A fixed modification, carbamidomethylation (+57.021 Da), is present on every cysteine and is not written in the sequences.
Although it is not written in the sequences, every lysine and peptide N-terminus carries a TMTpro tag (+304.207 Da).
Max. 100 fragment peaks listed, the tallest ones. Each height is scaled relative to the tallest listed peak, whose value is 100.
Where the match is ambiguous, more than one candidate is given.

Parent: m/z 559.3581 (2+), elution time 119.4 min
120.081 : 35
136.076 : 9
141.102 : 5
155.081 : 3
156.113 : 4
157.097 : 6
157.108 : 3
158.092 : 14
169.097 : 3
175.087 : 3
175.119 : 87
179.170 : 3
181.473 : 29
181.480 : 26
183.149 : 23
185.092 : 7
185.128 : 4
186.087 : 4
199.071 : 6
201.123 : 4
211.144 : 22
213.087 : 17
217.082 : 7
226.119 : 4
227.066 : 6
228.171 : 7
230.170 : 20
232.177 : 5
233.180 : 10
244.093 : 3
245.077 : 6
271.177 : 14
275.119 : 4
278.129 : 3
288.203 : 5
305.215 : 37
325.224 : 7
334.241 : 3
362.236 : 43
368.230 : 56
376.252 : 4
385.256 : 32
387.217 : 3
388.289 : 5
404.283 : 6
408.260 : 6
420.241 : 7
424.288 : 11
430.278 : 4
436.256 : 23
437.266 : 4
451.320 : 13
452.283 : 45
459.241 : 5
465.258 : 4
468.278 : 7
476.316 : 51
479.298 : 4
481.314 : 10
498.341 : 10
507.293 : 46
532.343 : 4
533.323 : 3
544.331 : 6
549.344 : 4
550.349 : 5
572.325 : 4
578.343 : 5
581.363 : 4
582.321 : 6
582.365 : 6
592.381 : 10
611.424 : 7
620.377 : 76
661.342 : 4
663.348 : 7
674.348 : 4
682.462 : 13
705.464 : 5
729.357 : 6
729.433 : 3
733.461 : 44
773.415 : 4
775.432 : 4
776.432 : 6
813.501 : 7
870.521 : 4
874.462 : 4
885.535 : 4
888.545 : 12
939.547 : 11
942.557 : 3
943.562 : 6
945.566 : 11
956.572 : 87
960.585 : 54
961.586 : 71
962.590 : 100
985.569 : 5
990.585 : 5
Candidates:
- MALLPLR - weak, 50%
- MALLPIR - weak, 50%
Mass alone cannot separate the I and L versions.
Ion assignments, taking the likeliest candidate:
- y(1), 175.12
- y(2), 288.20
- y(3), 385.26
- y(4), 498.34
- y(5), 611.42
- y(6), 682.46
- b(1), 436.26
- b(2), 507.29
- b(3), 620.38
- b(4), 733.46
- y(1)-H2O, 157.11
- y(1)-NH3, 158.09
- y(2)-NH3, 271.18
- y(3)-NH3, 368.23
- y(4)-NH3, 481.31
- a(1), 408.26
- a(2), 479.30
- a(3), 592.38
- a(4), 705.46
- precursor-H2O^2, 550.35
- tag ion, 305.22

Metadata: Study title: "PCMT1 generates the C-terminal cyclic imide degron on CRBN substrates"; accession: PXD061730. The study covers Homo sapiens and Mus musculus. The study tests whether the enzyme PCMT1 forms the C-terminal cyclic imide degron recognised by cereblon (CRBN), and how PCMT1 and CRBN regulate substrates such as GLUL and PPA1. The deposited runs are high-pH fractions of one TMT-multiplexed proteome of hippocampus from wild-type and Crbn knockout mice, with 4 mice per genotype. Conditions of this sample: run type: fraction series; material: hippocampus; tmt channels: wild type and Crbn knockout mice (4 each); fraction: 14. enzyme=trypsin. Run on Orbitrap Eclipse, fragmented with HCD.